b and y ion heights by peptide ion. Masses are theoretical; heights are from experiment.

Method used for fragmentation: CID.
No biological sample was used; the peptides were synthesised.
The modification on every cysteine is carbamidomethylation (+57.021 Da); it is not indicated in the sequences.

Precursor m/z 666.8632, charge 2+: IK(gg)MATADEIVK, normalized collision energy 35
246.181 4 y2
356.229 18 b2
359.265 3 y3
423.213 2 b7 2+
487.270 21 b3
488.308 11 y4
489.252 2 y9 2+
544.276 4 b9 2+
558.307 9 b4
593.810 3 b10 2+
603.335 8 y5
610.321 38 y10 2+
659.354 5 b5
674.372 6 y6
730.392 4 b6
775.420 18 y7
845.419 8 b7
846.457 36 y8
974.461 6 b8
977.497 100 y9
1087.545 7 b9
1186.614 6 b10
1219.635 1 y10

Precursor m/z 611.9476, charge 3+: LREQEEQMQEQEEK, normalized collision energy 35
270.192 10 b2
276.155 14 y2
328.672 5 b5 2+
331.653 2 y5 2+
393.193 21 b6 2+
395.682 15 y6 2+
399.235 5 b3
405.198 19 y3
457.222 75 b7 2+
461.203 37 y7 2+
522.743 88 b8 2+
525.232 26 y8 2+
527.294 18 b4
533.257 38 y4
586.772 65 b9 2+
589.753 16 y9 2+
651.293 39 b10 2+
654.275 6 y10 2+
656.336 27 b5
662.299 78 y5
715.322 37 b11 2+
718.304 2 y11 2+
779.844 42 b12 2+
782.825 6 y12 2+
785.379 35 b6
790.358 100 y6
844.365 63 b13 2+
860.876 2 y13 2+
913.437 43 b7
921.398 59 y7
1044.478 16 b8
1049.457 15 y8
1172.536 2 b9
1178.499 1 y9

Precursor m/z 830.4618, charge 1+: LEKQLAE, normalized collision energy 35
371.229 6 b3
460.240 10 y4
499.287 40 b4
588.335 30 y5
612.372 52 b5
683.409 100 b6
717.378 2 y6